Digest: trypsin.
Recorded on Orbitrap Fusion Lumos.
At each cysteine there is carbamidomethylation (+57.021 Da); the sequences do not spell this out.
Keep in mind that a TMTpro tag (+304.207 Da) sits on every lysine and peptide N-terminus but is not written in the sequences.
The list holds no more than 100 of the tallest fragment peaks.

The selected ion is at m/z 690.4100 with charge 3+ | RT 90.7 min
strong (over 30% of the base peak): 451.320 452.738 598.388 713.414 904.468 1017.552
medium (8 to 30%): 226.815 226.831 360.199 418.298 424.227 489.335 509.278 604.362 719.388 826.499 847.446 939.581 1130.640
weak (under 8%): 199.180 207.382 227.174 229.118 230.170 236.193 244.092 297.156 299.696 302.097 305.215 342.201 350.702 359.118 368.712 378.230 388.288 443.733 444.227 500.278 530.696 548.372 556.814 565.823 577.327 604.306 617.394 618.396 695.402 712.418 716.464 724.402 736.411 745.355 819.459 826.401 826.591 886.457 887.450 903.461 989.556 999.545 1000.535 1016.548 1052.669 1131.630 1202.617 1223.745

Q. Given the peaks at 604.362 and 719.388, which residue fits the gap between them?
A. Gap of 115.026 observed, consistent with residue mass 115.027 for aspartate (D).

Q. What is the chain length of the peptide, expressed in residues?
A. A total of 13 residues.

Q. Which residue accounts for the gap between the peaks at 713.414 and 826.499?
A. The two peaks differ by 113.085; this matches leucine or isoleucine (L/I), residue mass 113.084.

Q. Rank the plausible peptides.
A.
  IADDQGLLLLDFK (confidence 99%)

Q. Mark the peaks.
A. 451.32 is y1 | 598.39 is y2 | 299.70 is y2²⁺ | 713.41 is y3 | 826.50 is y4 | 939.58 is y5 | 1052.67 is y6 | 418.30 is b1 | 489.34 is b2 | 604.36 is b3 | 719.39 is b4 | 847.45 is b5 | 904.47 is b6 | 1017.55 is b7 | 1130.64 is b8 | 695.40 is y3-H2O | 886.46 is b6-H2O | 887.45 is b6-NH3 | 999.55 is b7-H2O | 989.56 is a7 | 199.18 is int LL-CO | 227.17 is int LL | 229.12 is int LD | 244.09 is int DQ | 302.10 is int ADD | 342.20 is int LLD | 359.12 is int DDQ | 305.22 is intact tag

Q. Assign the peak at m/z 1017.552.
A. m/z 1017.552 is due to b7, that is, the first 7 residues (IADDQGL), charge 1+.

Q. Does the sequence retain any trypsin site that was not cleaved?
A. Zero.

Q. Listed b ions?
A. b1, b2, b3, b4, b5, b6, b7 and b8.